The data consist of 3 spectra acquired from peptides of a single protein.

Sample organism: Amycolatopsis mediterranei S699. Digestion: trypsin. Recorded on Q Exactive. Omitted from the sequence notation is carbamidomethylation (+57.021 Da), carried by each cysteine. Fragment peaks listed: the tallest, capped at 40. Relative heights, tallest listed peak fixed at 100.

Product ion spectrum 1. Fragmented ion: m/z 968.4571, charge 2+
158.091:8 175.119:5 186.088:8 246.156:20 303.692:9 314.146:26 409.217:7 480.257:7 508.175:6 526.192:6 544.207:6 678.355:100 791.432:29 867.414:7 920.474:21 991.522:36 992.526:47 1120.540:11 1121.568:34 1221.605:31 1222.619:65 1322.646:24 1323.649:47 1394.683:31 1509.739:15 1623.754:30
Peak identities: 175.119 is y1+ | 246.156 is y2+ | 409.217 is y3+ | 480.257 is y4+ | 678.355 is y6+ | 791.432 is y7+ | 920.474 is y8+ | 991.522 is y9+ | 1221.605 is y11+ | 1322.646 is y12+ | 186.088 is b2+ | 314.146 is b3+ | 867.414 is y16-NH3++ | 526.192 is b5-NH3+ | 158.091 is a2+
Proposed sequence: NAQNDATTEAELPTAYAR (99%)

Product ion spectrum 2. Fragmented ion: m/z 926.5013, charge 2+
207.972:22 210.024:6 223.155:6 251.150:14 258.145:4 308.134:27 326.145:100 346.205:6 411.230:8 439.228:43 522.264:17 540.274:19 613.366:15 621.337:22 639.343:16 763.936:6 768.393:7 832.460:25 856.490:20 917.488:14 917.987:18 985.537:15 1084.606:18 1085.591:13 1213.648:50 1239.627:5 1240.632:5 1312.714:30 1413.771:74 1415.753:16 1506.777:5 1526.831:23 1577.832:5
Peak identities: 346.205 is y3+ | 613.366 is y6+ | 856.490 is y8+ | 985.537 is y9+ | 1084.606 is y10+ | 1213.648 is y11+ | 1312.714 is y12+ | 1413.771 is y13+ | 1526.831 is y14+ | 763.936 is y14++ | 832.460 is y15++ | 326.145 is b3+ | 439.228 is b4+ | 540.274 is b5+ | 639.343 is b6+ | 768.393 is b7+ | 1239.627 is b11+ | 1506.777 is b14+ | 1577.832 is b15+ | 258.145 is y2-NH3+ | 308.134 is b3-H2O+ | 522.264 is b5-H2O+ | 621.337 is b6-H2O+ | 411.230 is a4+ | 917.488 is p-H2O++ | 917.987 is p-NH3++ | 223.155 is internal-HI-CO | 251.150 is internal-HI | 1240.632 is b11+ iso1
Proposed sequence: TSHITVEVESRPAVAQK (99%)

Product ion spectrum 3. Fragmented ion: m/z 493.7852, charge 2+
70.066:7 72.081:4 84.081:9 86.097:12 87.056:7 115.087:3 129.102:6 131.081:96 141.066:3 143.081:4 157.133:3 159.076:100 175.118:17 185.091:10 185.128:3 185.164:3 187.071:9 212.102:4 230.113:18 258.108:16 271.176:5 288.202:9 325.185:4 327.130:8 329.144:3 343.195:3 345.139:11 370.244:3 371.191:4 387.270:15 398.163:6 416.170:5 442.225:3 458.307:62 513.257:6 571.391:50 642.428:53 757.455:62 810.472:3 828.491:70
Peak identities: 175.118 is y1+ | 288.202 is y2+ | 387.270 is y3+ | 458.307 is y4+ | 571.391 is y5+ | 642.428 is y6+ | 757.455 is y7+ | 828.491 is y8+ | 159.076 is b2+ | 230.113 is b3+ | 345.139 is b4+ | 271.176 is y2-NH3+ | 370.244 is y3-NH3+ | 141.066 is b2-H2O+ | 212.102 is b3-H2O+ | 327.130 is b4-H2O+ | 398.163 is b5-H2O+ | 131.081 is a2+ | 115.087 is internal-AA-CO | 143.081 is internal-AA | 157.133 is internal-AL-CO | 185.128 is internal-AL | 187.071 is internal-AD | 258.108 is internal-AAD | 329.144 is internal-AADA | 371.191 is internal-ADAL | 72.081 is imm. V | 86.097 is imm. L/I
Proposed sequence: SAADALAVLR (99%)

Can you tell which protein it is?
Large ribosomal subunit protein uL22 (rplV, A0A9R0U636).

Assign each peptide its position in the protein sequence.
NAQNDATTEAELPTAYAR (2-19), SAADALAVLR (41-50), TSHITVEVESRPAVAQK (113-129).

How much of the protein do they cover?
They account for 45 of the protein's 139 residues (32%).